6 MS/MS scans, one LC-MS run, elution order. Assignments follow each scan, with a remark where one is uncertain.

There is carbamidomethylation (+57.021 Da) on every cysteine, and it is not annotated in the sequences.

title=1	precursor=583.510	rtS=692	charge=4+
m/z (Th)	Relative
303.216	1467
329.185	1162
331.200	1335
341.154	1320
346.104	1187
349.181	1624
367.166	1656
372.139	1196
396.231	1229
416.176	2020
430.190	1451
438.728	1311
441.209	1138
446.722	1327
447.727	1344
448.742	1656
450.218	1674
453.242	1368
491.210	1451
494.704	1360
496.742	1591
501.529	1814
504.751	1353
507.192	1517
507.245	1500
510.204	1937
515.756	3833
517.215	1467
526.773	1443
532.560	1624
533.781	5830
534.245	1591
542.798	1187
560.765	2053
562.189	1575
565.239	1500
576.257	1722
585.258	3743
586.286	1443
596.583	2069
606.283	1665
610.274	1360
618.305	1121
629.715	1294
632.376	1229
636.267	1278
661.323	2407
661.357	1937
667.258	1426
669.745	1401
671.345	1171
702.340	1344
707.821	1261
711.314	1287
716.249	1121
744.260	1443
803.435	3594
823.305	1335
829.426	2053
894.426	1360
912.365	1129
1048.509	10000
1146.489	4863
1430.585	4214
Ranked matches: unknown

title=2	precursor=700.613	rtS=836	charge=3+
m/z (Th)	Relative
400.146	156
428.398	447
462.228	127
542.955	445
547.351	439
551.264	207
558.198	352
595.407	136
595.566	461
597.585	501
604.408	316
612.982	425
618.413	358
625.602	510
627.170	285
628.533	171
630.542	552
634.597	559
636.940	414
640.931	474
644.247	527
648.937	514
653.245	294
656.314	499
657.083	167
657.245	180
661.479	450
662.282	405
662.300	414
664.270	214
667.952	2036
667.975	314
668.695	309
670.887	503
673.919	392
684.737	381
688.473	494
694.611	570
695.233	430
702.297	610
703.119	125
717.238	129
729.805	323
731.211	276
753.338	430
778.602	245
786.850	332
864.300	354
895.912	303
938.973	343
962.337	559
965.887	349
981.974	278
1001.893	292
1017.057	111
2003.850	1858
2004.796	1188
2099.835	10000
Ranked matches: no reliable match

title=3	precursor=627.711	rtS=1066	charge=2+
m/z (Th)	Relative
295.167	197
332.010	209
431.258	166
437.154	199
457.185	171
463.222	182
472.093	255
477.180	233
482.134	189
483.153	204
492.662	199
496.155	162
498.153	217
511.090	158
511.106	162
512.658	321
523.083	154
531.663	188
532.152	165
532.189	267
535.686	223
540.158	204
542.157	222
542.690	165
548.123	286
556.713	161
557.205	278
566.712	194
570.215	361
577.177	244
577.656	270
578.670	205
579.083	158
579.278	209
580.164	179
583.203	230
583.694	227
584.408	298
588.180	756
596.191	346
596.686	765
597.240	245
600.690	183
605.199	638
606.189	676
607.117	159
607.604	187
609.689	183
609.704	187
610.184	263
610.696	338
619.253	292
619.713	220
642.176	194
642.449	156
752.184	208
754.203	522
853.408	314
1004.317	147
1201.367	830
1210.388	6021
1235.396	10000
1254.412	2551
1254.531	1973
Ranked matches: unknown

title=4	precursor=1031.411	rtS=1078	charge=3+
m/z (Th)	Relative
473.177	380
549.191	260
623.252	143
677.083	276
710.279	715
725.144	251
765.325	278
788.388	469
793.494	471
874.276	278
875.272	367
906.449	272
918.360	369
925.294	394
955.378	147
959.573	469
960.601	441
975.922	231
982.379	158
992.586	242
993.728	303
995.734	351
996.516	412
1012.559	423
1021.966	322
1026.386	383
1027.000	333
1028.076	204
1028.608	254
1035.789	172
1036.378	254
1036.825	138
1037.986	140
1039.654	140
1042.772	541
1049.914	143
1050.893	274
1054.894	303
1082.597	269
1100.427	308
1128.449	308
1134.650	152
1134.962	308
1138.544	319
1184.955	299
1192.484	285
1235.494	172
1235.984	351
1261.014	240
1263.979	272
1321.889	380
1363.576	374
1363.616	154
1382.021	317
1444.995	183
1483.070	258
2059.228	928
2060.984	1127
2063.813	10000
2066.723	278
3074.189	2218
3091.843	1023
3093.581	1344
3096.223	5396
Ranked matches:
- SGGNSYGSGGASYNPGSHGGY[Phospho]GGGSGGGSSYQGK (long shot)
- SGGNSYGSGGASY[Phospho]NPGSHGGYGGGSGGGSSYQGK (long shot)
Explained peaks (first sequence):
1134.962 y24²⁺
1235.494 y27²⁺
623.252 b7
710.279 b8
982.379 b12
1026.386 b22²⁺
1054.894 b23²⁺
549.191 b6-NH3
1128.449 b13-NH3

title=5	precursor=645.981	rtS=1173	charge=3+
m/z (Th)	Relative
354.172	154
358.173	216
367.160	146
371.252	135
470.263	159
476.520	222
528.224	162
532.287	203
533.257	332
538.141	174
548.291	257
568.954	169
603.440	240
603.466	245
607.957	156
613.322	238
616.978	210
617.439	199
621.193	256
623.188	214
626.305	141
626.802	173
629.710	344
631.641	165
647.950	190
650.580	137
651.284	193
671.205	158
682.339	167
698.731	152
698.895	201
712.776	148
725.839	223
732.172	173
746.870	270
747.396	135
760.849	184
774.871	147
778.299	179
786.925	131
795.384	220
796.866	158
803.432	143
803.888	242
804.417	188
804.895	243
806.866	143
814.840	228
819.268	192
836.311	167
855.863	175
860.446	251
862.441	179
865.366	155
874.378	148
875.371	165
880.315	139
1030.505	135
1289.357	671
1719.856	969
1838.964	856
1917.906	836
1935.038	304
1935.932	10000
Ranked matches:
- DTLRLM[Oxidation]CSSPSPTAEVR (likely)
Explained peaks:
725.839 y13²⁺
803.888 y14²⁺
1719.856 y15
795.384 y14-NH3²⁺
1935.932 p

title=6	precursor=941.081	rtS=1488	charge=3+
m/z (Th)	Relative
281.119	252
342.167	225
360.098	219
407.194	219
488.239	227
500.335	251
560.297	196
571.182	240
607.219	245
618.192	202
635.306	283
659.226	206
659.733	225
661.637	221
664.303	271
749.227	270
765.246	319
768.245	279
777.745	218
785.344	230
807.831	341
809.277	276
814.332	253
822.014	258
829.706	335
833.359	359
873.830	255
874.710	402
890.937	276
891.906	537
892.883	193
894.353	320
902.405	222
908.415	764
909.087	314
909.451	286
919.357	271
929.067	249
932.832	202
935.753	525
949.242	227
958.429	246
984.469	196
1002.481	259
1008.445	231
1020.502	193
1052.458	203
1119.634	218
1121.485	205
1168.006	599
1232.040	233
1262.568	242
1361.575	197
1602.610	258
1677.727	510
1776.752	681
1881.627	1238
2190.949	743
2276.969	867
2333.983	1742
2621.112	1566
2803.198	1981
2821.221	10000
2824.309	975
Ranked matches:
- VTGTEGSSSTLVDY[Phospho]TSTSSTGGS[Phospho]PVRK (long shot)
- VTGTEGSSSTLVDYTS[Phospho]TSSTGGS[Phospho]PVRK (long shot)
- VTGTEGSSSTLVDYTSTSS[Phospho]TGGS[Phospho]PVRK (long shot)
- VTGTEGSSSTLVDYTSTS[Phospho]STGGS[Phospho]PVRK (long shot)
Explained peaks (first sequence):
1008.445 y18²⁺
2276.969 y21
2333.983 y22
1232.040 y23²⁺
2621.112 y25
1361.575 y26²⁺
488.239 b5
1020.502 b11
664.303 y13-NH3²⁺
1002.481 b11-H2O
908.415 p-H3PO4³⁺
2821.221 p

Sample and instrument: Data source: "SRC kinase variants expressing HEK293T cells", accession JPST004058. The sample is from Homo sapiens. Proteins were digested with trypsin.